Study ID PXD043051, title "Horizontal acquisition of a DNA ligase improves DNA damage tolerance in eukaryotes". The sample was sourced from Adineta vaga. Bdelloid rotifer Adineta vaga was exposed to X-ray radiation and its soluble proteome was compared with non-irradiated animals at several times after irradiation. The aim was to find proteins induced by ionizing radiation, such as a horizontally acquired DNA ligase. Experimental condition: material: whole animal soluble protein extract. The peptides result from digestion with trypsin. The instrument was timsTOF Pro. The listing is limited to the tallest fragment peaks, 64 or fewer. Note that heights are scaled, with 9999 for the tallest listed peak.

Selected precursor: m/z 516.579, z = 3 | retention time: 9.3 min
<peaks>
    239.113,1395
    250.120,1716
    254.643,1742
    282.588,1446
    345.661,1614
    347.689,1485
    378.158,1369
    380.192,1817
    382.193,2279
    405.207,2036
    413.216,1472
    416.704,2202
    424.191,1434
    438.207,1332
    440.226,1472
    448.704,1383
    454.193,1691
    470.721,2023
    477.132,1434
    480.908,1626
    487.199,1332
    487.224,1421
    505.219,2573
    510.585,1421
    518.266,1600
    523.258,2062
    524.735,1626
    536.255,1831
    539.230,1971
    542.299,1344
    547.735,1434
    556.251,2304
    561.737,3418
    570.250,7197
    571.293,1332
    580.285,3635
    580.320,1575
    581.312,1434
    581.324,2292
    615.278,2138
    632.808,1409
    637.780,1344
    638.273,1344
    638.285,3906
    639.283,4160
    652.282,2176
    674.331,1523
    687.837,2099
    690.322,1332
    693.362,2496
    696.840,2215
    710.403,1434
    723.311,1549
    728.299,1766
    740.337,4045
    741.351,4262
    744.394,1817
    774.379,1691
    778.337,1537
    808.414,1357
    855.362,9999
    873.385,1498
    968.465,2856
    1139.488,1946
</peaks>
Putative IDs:
#1 HEQK[Carbamidomethyl]IDC[Carbamidomethyl]GGGYVK | very weak, 25%
#2 H[Carbamidomethyl]EQKIDC[Carbamidomethyl]GGGYVK | very weak, 5%
Marked peaks for the leading candidate:
<peaks>
    239.113,1395 <a2>
    250.120,1716 <?>
    254.643,1742 <?>
    282.588,1446 <?>
    345.661,1614 <?>
    347.689,1485 <?>
    378.158,1369 <?>
    380.192,1817 <?>
    382.193,2279 <?>
    405.207,2036 <?>
    413.216,1472 <?>
    416.704,2202 <?>
    424.191,1434 <?>
    438.207,1332 <?>
    440.226,1472 <?>
    448.704,1383 <?>
    454.193,1691 <?>
    470.721,2023 <?>
    477.132,1434 <?>
    480.908,1626 <?>
    487.199,1332 <?>
    487.224,1421 <?>
    505.219,2573 <?>
    510.585,1421 <parent-H2O+++>
    518.266,1600 <?>
    523.258,2062 <?>
    524.735,1626 <?>
    536.255,1831 <?>
    539.230,1971 <?>
    542.299,1344 <?>
    547.735,1434 <?>
    556.251,2304 <?>
    561.737,3418 <b10-NH3++>
    570.250,7197 <b10++>
    571.293,1332 <?>
    580.285,3635 <b4>
    580.320,1575 <y6>
    581.312,1434 <?>
    581.324,2292 <?>
    615.278,2138 <?>
    632.808,1409 <y11-NH3++>
    637.780,1344 <?>
    638.273,1344 <?>
    638.285,3906 <?>
    639.283,4160 <?>
    652.282,2176 <?>
    674.331,1523 <?>
    687.837,2099 <?>
    690.322,1332 <?>
    693.362,2496 <b5>
    696.840,2215 <y12-H2O++>
    710.403,1434 <?>
    723.311,1549 <y7-NH3>
    728.299,1766 <?>
    740.337,4045 <y7>
    741.351,4262 <?>
    744.394,1817 <?>
    774.379,1691 <?>
    778.337,1537 <?>
    808.414,1357 <?>
    855.362,9999 <y8>
    873.385,1498 <?>
    968.465,2856 <y9>
    1139.488,1946 <b10>
</peaks>